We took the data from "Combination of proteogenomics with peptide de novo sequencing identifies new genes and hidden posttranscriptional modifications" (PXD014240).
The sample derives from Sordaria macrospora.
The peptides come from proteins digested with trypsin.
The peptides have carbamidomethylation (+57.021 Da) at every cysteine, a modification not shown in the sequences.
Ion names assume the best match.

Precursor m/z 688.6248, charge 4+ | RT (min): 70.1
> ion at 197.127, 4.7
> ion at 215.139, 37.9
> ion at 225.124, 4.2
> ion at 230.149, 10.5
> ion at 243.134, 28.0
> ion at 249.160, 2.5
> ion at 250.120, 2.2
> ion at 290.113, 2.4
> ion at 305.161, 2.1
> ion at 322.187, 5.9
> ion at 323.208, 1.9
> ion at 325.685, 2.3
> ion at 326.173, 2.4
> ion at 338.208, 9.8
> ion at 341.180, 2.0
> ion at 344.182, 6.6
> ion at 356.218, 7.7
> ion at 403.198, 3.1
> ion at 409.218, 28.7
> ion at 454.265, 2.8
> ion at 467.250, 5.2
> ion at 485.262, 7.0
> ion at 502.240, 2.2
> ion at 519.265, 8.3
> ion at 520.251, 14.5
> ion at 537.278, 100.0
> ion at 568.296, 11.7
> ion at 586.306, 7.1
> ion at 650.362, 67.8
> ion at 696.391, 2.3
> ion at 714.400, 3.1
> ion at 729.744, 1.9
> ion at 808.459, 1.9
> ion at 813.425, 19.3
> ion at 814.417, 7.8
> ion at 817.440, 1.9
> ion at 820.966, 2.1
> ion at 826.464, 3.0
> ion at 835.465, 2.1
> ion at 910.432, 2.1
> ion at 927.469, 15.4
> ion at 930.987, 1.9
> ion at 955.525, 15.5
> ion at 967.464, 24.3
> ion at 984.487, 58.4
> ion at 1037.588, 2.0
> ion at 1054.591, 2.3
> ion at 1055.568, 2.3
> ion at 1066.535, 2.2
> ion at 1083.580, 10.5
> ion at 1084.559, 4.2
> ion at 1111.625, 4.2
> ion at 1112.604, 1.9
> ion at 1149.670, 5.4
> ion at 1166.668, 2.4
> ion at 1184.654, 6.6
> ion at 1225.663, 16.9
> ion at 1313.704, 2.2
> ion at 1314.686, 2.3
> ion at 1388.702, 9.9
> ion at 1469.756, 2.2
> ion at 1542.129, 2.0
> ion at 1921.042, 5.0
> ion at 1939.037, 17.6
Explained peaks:
215.139: a2
225.124: b2-H2O
230.149: internal TK
243.134: b2
305.161: y2-NH3
322.187: y2
323.208: internal KPP
325.685: y5++
326.173: internal LET-H2O
338.208: b3-H2O
344.182: internal LET
356.218: b3
409.218: y3
467.250: b4-H2O
485.262: b4
519.265: y4-H2O
520.251: y4-NH3
537.278: y4
568.296: b5-H2O
586.306: b5
650.362: y5
696.391: b6-H2O
714.400: b6
813.425: y6
910.432: y7-NH3
927.469: y7
967.464: y8-NH3
984.487: y8
1066.535: y9-NH3
1083.580: y19++
1921.042: b18-H2O
1939.037: b18
First choice: EILETKPPKLPSSTFVGNYLQSFR
Conf.: 0.99
Close rivals: none close
Share of listed intensity explained: 81%; Protein's organism: Sordaria macrospora; Measured neutral mass: 2750.470 Da